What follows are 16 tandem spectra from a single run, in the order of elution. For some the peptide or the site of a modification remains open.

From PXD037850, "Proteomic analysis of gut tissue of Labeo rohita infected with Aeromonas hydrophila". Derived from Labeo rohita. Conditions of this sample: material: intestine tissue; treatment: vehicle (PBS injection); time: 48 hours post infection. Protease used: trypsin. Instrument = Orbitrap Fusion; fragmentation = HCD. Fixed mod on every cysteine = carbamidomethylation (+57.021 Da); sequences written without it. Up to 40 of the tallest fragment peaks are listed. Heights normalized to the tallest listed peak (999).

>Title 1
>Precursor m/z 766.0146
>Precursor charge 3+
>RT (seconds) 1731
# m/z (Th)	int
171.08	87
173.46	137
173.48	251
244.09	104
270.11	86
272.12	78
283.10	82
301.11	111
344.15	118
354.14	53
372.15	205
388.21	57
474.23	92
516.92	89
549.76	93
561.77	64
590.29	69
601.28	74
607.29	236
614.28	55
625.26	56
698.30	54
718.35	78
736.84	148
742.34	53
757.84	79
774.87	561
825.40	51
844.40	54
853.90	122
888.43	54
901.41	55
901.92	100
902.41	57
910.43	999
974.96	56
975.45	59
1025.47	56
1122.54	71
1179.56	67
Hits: unassigned
Measured neutral mass: 2295.022 Da

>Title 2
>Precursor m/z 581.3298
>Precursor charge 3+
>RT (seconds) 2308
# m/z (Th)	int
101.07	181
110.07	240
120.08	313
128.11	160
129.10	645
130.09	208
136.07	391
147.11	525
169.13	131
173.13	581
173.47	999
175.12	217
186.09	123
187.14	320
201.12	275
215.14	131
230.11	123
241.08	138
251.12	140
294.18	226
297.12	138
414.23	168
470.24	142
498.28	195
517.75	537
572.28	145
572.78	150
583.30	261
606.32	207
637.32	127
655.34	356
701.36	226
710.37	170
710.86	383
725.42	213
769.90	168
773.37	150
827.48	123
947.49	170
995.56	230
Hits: unassigned
Measured neutral mass: 1740.968 Da

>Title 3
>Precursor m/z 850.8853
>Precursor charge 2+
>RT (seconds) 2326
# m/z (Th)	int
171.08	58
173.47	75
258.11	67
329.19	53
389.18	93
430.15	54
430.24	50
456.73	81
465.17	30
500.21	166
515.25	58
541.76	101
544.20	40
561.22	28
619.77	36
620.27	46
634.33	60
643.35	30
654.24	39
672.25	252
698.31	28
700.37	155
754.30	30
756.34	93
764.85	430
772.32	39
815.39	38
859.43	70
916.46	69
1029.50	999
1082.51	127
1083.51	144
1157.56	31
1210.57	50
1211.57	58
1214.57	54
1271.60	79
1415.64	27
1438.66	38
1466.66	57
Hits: unidentified
Measured neutral mass: 1699.756 Da

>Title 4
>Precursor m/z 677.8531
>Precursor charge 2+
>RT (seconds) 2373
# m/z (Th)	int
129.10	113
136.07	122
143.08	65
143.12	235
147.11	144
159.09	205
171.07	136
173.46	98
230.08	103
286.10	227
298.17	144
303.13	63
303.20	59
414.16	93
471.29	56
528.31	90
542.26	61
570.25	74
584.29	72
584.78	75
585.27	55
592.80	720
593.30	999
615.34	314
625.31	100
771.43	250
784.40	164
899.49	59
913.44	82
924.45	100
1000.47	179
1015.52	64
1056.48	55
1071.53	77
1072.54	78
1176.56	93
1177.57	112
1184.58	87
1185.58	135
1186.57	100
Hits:
1. GILGTENGHSTLR 35%
2. anything else 65%
Measured neutral mass: 1353.692 Da
Ions assigned: y7 (784.40), y8 (913.44), y10 (1071.53), y11 (1184.58), y11²⁺ (592.80), y11-NH3²⁺ (584.29), a2 (143.12), y11²⁺ 13C (593.30), y10 13C (1072.54)

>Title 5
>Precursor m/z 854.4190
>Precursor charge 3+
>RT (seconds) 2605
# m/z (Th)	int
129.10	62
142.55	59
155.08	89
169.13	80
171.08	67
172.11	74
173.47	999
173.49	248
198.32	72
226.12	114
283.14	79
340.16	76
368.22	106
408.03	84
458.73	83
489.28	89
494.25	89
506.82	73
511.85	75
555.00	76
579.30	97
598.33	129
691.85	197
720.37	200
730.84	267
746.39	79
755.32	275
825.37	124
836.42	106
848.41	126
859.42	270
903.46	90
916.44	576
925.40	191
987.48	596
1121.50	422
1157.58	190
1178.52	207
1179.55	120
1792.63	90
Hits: unknown
Measured neutral mass: 2560.235 Da

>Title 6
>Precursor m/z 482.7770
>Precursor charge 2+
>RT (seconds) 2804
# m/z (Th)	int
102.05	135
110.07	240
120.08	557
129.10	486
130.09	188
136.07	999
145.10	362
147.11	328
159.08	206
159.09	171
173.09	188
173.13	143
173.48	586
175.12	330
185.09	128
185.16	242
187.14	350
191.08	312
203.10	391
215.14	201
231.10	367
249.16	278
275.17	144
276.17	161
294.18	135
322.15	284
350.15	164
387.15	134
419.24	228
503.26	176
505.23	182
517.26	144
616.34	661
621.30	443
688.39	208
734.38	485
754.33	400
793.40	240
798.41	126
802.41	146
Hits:
1. YLNSVLAGK 45%
2. anything else 55%
Measured neutral mass: 963.539 Da
Ions assigned: y1 (147.11), y3 (275.17), y7 (688.39), y1-H2O (129.10), y1-NH3 (130.09), a2 (249.16), Y immonium (136.07)

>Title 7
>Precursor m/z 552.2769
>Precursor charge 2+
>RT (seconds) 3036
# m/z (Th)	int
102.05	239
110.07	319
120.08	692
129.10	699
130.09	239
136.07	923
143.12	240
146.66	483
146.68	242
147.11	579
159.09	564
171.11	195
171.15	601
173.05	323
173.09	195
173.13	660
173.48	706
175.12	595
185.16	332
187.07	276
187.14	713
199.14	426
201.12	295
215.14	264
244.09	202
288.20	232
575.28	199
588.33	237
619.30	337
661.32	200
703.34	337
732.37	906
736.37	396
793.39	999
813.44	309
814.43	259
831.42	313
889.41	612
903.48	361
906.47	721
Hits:
1. TLWQDEGVR 80%
2. anything else 20%
Measured neutral mass: 1102.539 Da
Ions assigned: y1 (175.12), y5 (575.28), y6 (703.34), y7 (889.41), b2 (215.14), a2 (187.14), E immonium (102.05), W immonium (159.09)

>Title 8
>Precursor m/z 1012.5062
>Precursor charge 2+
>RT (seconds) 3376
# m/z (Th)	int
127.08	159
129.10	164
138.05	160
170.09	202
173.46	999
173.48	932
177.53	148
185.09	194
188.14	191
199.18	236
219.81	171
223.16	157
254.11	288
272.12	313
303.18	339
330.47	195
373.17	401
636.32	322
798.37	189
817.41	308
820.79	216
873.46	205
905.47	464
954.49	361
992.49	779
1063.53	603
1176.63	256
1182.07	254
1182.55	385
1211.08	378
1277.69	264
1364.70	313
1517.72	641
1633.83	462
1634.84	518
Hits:
1. STTTPATSTLASPTAGPSFTK 90%
Elemental formula: C87H142N22O33
Monoisotopic mass: 2023.0110 Da
Mass error: -6.5 ppm
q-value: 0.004
Measured neutral mass: 2022.998 Da
Ions assigned: y6 (636.32), y9 (905.47), y10 (992.49), y11 (1063.53), y12 (1176.63), y13 (1277.69), y14 (1364.70), y17 (1633.83), y17²⁺ (817.41), y1-H2O (129.10), b3-H2O (272.12), b4-H2O (373.17), y17 13C (1634.84)

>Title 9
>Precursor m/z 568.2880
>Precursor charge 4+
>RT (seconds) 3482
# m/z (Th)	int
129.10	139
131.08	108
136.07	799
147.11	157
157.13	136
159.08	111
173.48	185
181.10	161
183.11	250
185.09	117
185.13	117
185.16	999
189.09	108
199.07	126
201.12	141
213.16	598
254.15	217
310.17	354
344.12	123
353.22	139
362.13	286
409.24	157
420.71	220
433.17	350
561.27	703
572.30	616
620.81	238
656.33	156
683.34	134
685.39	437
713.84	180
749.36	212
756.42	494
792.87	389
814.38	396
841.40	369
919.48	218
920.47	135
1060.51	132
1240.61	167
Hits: unidentified
Measured neutral mass: 2269.123 Da

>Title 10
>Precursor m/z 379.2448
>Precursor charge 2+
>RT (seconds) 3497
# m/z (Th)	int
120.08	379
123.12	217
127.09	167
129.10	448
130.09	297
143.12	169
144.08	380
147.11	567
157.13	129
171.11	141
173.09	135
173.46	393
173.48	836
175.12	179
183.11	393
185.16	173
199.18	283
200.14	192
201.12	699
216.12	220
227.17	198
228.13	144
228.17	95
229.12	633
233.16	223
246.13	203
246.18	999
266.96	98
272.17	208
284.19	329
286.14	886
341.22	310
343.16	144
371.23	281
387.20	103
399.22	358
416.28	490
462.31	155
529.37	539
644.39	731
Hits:
1. LDLGIVK 45%
2. LDIGLVK 45%
I/L variants: identical fragment masses.
Measured neutral mass: 756.475 Da
Ions assigned, taking the likeliest candidate: y1 (147.11), y2 (246.18), y4 (416.28), y5 (529.37), y6 (644.39), b2 (229.12), b4 (399.22), y1-H2O (129.10), y1-NH3 (130.09), y2-H2O (228.17), a2 (201.12), a4 (371.23), internal LG-CO (143.12), internal LG (171.11), internal LGI (284.19), internal DLG (286.14)

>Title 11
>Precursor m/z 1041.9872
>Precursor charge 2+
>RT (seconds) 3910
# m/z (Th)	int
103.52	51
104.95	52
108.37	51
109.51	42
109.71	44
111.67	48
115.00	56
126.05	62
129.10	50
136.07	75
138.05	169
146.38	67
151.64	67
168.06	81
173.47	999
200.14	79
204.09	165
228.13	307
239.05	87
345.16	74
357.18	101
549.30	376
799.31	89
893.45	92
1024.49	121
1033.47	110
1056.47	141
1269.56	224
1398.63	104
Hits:
1. LNINTEEGGVDYNDPSFAK 90%
Elemental formula: C90H135N23O34
Monoisotopic mass: 2081.9542 Da
Mass error: +2.7 ppm
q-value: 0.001
Measured neutral mass: 2081.960 Da
Ions assigned: y5 (549.30), y9 (1056.47), y12 (1269.56), y13 (1398.63), b2 (228.13), y1-H2O (129.10), a2 (200.14), precursor-NH3²⁺ (1033.47), Y immonium (136.07)

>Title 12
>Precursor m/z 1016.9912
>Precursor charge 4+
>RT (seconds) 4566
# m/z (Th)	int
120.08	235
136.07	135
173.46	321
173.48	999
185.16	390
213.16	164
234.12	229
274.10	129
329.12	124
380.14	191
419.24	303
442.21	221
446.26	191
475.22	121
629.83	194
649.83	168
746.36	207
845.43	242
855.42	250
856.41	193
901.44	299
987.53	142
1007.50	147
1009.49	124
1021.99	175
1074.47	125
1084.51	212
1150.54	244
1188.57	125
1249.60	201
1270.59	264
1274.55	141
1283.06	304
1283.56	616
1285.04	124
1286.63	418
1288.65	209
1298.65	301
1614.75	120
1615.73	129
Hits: not identified
Measured neutral mass: 4063.936 Da

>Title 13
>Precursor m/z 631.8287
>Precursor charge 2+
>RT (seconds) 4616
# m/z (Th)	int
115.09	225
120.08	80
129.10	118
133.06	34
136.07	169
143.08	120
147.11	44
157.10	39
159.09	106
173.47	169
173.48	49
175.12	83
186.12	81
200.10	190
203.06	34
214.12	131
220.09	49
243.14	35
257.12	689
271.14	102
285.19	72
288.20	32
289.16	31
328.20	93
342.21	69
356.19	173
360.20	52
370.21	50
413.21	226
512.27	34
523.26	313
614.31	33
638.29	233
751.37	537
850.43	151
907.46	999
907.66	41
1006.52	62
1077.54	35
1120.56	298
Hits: not identified
Measured neutral mass: 1261.643 Da

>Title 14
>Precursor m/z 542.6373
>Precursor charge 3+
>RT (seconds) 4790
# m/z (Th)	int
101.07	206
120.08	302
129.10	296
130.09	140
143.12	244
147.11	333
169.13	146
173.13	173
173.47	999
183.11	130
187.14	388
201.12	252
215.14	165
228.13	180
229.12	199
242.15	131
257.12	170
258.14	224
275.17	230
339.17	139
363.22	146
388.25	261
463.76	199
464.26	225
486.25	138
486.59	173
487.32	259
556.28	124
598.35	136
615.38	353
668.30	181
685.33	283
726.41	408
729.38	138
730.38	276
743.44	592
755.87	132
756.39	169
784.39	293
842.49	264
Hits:
1. WAQGLEVVQQVIQK 99%
Elemental formula: C74H120N20O21
Monoisotopic mass: 1624.8937 Da
Mass error: -2.2 ppm
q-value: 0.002
Measured neutral mass: 1624.890 Da
Ions assigned: y1 (147.11), y2 (275.17), y3 (388.25), y4 (487.32), y5 (615.38), y6 (743.44), b5 (556.28), b6 (685.33), b7 (784.39), y1-H2O (129.10), y1-NH3 (130.09), y2-NH3 (258.14), y5-NH3 (598.35), y6-NH3 (726.41), b6-NH3 (668.30), internal AQG (257.12), Q immonium (101.07)

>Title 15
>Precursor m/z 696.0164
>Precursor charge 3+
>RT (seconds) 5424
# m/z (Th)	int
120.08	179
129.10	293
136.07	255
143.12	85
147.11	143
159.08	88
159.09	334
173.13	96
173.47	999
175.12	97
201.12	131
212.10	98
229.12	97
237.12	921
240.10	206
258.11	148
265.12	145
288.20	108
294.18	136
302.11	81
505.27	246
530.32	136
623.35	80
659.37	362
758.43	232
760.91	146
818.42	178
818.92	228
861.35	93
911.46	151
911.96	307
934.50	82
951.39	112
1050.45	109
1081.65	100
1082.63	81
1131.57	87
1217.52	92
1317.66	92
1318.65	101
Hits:
1. TYWDFEYPRPLLPNFK 90%
Elemental formula: C103H140N22O25
Monoisotopic mass: 2085.0360 Da
Mass error: -4.1 ppm
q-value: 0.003
Measured neutral mass: 2085.027 Da
Ions assigned: y1 (147.11), y2 (294.18), y4 (505.27), y9 (1081.65), y12²⁺ (760.91), y13²⁺ (818.42), y14²⁺ (911.46), b2 (265.12), y1-H2O (129.10), a2 (237.12), F immonium (120.08), Y immonium (136.07), W immonium (159.09), y13²⁺ 13C (818.92), y14²⁺ 13C (911.96)

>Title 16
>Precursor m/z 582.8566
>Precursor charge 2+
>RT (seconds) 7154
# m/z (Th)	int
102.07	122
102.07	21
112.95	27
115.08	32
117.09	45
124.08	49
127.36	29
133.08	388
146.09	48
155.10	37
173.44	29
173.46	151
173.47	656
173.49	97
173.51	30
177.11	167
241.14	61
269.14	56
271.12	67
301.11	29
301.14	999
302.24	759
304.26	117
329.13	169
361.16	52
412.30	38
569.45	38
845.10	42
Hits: no peptide assigned
Measured neutral mass: 1163.699 Da